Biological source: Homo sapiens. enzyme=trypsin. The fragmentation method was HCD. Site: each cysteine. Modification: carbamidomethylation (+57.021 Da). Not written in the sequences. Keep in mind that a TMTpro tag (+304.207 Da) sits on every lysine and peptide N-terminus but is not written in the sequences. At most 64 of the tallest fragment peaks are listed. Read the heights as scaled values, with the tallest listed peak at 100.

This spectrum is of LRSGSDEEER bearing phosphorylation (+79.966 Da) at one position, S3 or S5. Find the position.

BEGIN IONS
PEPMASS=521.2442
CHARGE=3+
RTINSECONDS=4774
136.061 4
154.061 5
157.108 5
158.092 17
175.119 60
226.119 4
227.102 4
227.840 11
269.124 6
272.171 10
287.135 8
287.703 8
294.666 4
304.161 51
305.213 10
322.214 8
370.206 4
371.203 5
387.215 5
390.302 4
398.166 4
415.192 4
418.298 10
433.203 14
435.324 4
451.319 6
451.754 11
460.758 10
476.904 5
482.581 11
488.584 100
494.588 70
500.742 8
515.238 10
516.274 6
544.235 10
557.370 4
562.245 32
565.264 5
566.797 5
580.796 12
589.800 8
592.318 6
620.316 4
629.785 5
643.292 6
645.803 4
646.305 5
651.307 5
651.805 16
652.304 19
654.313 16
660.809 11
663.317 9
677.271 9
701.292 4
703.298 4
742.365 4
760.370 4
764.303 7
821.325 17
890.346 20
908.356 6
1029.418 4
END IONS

b3++ at 371.203, y6 at 764.303 and y7 at 821.325 will fit S3 but will not fit S5. The modification sits at S3, so the peptide is LRS(ph)GSDEEER.

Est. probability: 99%
Interpreted peaks: y1-H2O = 157.108 | y1-NH3 = 158.092 | y1 = 175.119 | y2-NH3 = 287.135 | b2++ = 287.703 | y2 = 304.161 | cleaved tag = 305.213 | b3-H3PO4++ = 322.214 | b3++ = 371.203 | a1 = 390.302 | y3-H2O = 415.192 | b1 = 418.298 | y3 = 433.203 | b6-H3PO4++ = 451.754 | parent-H3PO4+++ = 488.584 | b6++ = 500.742 | parent-H2O+++ = 515.238 | b7-H3PO4++ = 516.274 | y4-H2O = 544.235 | b2-NH3 = 557.370 | y4 = 562.245 | b7++ = 565.264 | b8-H3PO4++ = 580.796 | b8++ = 629.785 | y5 = 677.271 | y6 = 764.303 | y7 = 821.325 | y8-H3PO4 = 890.346